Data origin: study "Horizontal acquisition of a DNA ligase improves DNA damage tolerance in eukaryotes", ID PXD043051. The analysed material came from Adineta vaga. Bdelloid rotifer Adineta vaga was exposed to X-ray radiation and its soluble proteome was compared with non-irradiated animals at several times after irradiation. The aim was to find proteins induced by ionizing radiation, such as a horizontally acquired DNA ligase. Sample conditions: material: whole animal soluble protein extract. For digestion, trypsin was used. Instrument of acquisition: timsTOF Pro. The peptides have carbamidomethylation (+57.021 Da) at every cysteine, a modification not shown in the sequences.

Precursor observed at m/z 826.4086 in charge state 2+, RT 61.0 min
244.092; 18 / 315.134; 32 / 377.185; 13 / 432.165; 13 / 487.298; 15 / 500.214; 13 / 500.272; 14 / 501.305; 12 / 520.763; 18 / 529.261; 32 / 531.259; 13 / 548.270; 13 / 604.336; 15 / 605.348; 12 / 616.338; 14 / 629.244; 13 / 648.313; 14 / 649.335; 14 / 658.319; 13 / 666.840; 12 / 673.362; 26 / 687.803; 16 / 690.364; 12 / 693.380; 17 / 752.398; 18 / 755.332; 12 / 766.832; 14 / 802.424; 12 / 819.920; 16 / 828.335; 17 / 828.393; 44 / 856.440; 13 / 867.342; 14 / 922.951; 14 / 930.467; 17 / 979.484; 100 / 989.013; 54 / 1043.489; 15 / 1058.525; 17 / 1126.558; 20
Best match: DIFFAQEQGEVVNR
Estimated probability: 90%
Chemical formula: C73H110N20O24; Stretches of unproven order: D1-A5, E7-Q8, V11-R14
Identified fragments: 487.298 = y4 | 520.763 = y9-H2O++ | 616.338 = y5 | 673.362 = y6 | 930.467 = y8 | 1058.525 = y9